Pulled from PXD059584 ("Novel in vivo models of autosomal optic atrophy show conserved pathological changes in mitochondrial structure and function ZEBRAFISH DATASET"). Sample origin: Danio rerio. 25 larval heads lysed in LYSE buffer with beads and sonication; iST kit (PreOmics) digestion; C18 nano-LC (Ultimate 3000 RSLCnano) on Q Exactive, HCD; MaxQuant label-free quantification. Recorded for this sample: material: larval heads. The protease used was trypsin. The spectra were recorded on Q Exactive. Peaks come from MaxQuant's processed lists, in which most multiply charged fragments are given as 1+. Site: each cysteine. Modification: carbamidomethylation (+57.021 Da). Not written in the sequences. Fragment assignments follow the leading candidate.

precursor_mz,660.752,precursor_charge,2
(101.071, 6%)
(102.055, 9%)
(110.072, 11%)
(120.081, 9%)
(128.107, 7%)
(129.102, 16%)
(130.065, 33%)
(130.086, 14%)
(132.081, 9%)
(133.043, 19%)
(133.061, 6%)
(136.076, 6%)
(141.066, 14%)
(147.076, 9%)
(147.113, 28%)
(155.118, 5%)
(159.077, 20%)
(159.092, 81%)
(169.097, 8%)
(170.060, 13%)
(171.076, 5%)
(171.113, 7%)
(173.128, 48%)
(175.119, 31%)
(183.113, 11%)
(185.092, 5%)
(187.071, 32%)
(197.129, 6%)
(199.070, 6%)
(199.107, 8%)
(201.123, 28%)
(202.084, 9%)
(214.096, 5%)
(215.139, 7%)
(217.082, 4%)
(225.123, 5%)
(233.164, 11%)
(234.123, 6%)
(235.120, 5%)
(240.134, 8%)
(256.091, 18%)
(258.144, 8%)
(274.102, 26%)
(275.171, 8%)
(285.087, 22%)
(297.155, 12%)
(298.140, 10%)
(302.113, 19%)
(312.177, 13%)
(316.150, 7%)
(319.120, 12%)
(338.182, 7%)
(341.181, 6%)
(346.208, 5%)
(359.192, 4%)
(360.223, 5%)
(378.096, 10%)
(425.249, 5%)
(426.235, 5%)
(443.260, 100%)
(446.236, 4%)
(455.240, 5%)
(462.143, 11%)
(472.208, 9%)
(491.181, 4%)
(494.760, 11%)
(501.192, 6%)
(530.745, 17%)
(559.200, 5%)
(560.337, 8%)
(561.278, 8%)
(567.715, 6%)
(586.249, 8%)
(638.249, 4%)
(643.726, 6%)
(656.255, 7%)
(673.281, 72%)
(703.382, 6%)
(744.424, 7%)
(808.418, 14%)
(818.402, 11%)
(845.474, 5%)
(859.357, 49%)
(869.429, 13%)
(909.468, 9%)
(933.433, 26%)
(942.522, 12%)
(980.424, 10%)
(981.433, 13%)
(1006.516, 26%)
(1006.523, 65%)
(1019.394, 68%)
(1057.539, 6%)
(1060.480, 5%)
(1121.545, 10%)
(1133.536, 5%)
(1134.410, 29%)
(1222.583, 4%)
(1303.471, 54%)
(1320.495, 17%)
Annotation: Imm-H 110.072; Imm-C(cam) 133.043; Imm-W 159.092; y1 175.119; b2 302.113; y2 312.177; b3 462.143; y3 472.208; y7-H2O²⁺ 501.192; y8-NH3²⁺ 559.200; y8²⁺ 567.715; y4 586.249; y5-NH3 656.255; y5 673.281; y6 859.357; y7 1019.394; y8 1134.410; p 1320.495
First choice: WDCWSNCHR (confident, 99%)
Modified residues: only the fixed ones
Molecular formula: C55H73N19O16S2
Monoisotopic mass: 1319.4924 Da
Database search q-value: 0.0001
Protein's organism: Danio rerio
Observed mass: 1319.489 Da
Stretches of unproven order: none